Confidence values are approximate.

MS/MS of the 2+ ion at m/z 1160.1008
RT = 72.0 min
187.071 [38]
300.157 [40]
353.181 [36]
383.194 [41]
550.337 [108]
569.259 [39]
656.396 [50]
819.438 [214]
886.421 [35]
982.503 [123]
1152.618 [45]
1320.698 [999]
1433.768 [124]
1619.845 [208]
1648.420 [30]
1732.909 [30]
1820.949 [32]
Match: EALGESIGEIPAGLYPGDYLVR [0.90]
PTMs: none
Matched intensity: 86%
Bonds covered: 7 of 21
Organism: Brucella abortus
Residues the ladder does not order: E1-I7, G8-E9, P11-A12, G13-L14, P16-D18, Y19-R22
Fragment assignments: 187.07 is int(GE), 300.16 is int(LGE), 353.18 is b4-18, 550.34 is y4, 569.26 is b6-18, 819.44 is y7, 886.42 is b9, 982.50 is y8, 1152.62 is y10, 1320.70 is y12, 1619.85 is y15

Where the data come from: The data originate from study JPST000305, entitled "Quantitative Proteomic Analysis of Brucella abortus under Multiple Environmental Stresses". The sample is from Brucella abortus. Brucella abortus was exposed for 3 h to seven single stresses (serum, nutrient starvation, acid/heat/salt/osmotic, peroxide/nitric oxide, oxygen deficiency, iron limitation, polymyxin B) and a combined multi-stress, then compared with a control grown in tryptic soy broth. Label-free proteomics quantified the proteome changes, with two biological and two technical replicates per condition. Experimental condition: strain: 104-M; material: cells. Enzyme: trypsin. The mass spectrometer used for acquisition was Q Exactive.